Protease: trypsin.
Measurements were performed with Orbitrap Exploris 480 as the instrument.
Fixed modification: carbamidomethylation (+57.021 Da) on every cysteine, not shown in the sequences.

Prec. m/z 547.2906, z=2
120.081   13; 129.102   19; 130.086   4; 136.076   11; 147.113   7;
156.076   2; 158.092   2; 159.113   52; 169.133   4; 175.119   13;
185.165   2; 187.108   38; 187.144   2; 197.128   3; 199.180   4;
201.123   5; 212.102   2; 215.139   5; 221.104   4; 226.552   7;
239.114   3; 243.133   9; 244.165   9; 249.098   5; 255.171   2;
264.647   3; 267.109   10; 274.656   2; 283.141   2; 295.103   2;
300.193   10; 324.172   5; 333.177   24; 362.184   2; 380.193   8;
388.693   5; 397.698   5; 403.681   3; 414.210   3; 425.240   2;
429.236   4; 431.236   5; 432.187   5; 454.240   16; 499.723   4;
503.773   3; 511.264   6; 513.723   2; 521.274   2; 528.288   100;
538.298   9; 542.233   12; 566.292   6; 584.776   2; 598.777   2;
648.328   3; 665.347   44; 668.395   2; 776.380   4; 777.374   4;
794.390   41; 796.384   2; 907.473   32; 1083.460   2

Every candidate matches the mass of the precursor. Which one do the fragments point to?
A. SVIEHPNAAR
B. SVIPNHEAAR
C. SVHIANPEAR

Option A. Counting the matched b and y ions gives 15 for A, 9 for B and 6 for C.

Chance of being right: 0.99
Interpreted peaks: [(158.092, "y1-NH3"), (159.113, "a2"), (175.119, "y1"), (187.108, "b2"), (212.102, "int(PN)"), (215.139, "int(IE-CO)"), (239.114, "int(EH-CO)"), (243.133, "int(IE)"), (249.098, "int(EH-H2O)"), (264.647, "y5++"), (267.109, "int(EH)"), (283.141, "int(PNA)"), (300.193, "b3"), (333.177, "y6++"), (380.193, "b7-H2O++"), (388.693, "y7-H2O++"), (397.698, "y7++"), (414.210, "y4-NH3"), (429.236, "b4"), (431.236, "y4"), (454.240, "y8++"), (503.773, "y9++"), (511.264, "y5-NH3"), (528.288, "y5"), (538.298, "a5"), (566.292, "b5"), (665.347, "y6"), (776.380, "y7-H2O"), (794.390, "y7"), (907.473, "y8")]